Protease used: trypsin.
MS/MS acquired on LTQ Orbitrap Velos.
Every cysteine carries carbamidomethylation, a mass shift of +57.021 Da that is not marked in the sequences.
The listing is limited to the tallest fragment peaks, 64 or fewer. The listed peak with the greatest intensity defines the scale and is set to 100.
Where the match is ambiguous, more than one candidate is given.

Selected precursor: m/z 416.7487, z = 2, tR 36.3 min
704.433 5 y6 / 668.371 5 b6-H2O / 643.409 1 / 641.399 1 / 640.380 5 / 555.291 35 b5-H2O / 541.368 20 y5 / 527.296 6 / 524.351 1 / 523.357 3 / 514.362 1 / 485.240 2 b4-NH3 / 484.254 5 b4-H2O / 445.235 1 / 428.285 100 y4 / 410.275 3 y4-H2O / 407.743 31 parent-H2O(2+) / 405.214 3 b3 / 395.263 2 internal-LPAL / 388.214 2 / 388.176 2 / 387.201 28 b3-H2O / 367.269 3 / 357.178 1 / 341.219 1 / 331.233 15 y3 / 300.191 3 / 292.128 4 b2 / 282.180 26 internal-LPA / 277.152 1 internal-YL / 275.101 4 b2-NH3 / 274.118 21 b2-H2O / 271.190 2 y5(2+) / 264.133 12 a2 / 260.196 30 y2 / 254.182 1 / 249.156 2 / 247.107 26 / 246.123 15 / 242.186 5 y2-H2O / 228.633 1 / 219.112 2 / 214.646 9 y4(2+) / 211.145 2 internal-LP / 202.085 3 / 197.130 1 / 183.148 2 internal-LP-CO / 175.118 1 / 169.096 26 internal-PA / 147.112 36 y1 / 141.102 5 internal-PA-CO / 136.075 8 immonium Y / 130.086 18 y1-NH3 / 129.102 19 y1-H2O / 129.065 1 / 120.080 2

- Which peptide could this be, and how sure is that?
  1) QYLPALK | near certain, 99%

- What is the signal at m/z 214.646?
  That peak, m/z 214.646, is y4(2+): the last 4 residues (PALK), charge 2+.